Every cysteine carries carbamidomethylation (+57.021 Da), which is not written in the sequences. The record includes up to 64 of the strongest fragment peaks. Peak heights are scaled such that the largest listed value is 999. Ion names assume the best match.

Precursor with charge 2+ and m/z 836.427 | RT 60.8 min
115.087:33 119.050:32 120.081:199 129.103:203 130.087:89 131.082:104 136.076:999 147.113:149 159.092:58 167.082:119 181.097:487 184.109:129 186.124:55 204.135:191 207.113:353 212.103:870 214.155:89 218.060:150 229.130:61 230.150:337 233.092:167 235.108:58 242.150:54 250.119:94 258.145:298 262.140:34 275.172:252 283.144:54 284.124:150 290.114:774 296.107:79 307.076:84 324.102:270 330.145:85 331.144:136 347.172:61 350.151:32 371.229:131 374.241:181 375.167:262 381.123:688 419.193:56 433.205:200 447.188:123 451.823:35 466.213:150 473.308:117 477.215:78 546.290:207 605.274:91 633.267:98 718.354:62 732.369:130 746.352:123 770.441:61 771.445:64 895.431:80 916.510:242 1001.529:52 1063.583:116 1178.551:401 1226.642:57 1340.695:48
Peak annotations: imm. Y (136.076) | a2 (207.113) | y3-NH3 (258.145) | internal PNY (375.167) | y3 (275.172) | y10 (916.510) | y1-H2O (129.103) | imm. F (120.081) | y2 (204.135) | y4 (374.241) | y1 (147.113) | y5 (473.308) | y11 (1063.583) | y1-NH3 (130.087) | b2 (235.108) | y12 (1226.642) | y2-H2O (186.124) | y13 (1340.695)
Leading candidate: SFPNYFGGSEIVVAGK
Match probability: 99%
Runners-up: -
Mods: none
Monoisotopic mass: 1670.8304 Da
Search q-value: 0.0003
From protein: Inter-alpha-trypsin inhibitor heavy chain 2 (ITIH2, F7DAF6)
Protein's organism: Equus caballus
Neutral mass: 1670.839 Da

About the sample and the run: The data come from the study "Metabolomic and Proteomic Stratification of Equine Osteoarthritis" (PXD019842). Species sampled: Equus caballus. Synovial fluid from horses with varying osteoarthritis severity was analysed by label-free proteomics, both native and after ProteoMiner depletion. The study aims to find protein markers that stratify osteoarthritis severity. Conditions of this sample: material: synovial fluid; extract: ProteoMiner depleted. Peptides were generated by digestion with trypsin. Acquisition instrument: Q Exactive.